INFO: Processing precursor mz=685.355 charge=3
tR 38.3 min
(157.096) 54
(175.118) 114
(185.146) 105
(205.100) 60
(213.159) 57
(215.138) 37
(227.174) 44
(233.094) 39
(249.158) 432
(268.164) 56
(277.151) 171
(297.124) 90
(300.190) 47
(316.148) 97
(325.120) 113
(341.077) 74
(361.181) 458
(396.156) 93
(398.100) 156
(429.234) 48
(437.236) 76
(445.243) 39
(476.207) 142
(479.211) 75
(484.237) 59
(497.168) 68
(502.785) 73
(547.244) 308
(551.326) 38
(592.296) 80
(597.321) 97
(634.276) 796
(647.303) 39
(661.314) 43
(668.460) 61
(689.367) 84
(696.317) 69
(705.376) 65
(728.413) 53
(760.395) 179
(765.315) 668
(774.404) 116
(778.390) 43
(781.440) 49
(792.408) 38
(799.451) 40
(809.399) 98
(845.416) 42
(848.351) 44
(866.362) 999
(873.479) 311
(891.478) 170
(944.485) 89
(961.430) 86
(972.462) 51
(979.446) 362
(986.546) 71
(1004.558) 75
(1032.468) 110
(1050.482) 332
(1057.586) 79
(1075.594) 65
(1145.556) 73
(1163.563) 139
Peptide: YLSDILSVLALTMSADGER
Confidence: 0.99
Other possibilities: none close
Mods: none; Elemental formula: C89H148N22O31S; Backbone bonds with an ion: 15 of 18; Organism: Arabidopsis thaliana; Measured neutral mass: 2053.043 Da
Peak annotations:
(157.096) 54 ?
(175.118) 114 y1
(185.146) 105 ?
(205.100) 60 int TM-28
(213.159) 57 int VL
(215.138) 37 int LT
(227.174) 44 int IL
(233.094) 39 int TM
(249.158) 432 a2
(268.164) 56 ?
(277.151) 171 b2
(297.124) 90 ?
(300.190) 47 int LSV
(316.148) 97 int LSD
(325.120) 113 ?
(341.077) 74 ?
(361.181) 458 y3
(396.156) 93 ?
(398.100) 156 ?
(429.234) 48 int LSDI
(437.236) 76 ?
(445.243) 39 ?
(476.207) 142 y4
(479.211) 75 b4
(484.237) 59 ?
(497.168) 68 ?
(502.785) 73 ?
(547.244) 308 y5
(551.326) 38 ?
(592.296) 80 b5
(597.321) 97 ?
(634.276) 796 y6
(647.303) 39 ?
(661.314) 43 ?
(668.460) 61 ?
(689.367) 84 ?
(696.317) 69 ?
(705.376) 65 b6
(728.413) 53 ?
(760.395) 179 ?
(765.315) 668 y7
(774.404) 116 b7-18
(778.390) 43 ?
(781.440) 49 ?
(792.408) 38 b7
(799.451) 40 ?
(809.399) 98 ?
(845.416) 42 ?
(848.351) 44 y8-18
(866.362) 999 y8
(873.479) 311 ?
(891.478) 170 b8
(944.485) 89 ?
(961.430) 86 y9-18
(972.462) 51 ?
(979.446) 362 y9
(986.546) 71 b9-18
(1004.558) 75 b9
(1032.468) 110 y10-18
(1050.482) 332 y10
(1057.586) 79 b10-18
(1075.594) 65 b10
(1145.556) 73 y11-18
(1163.563) 139 y11

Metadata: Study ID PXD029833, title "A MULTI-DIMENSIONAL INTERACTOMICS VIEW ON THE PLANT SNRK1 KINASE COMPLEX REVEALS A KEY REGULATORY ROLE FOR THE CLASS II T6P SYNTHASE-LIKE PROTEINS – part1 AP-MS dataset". Sample: Arabidopsis thaliana. Digestion: trypsin.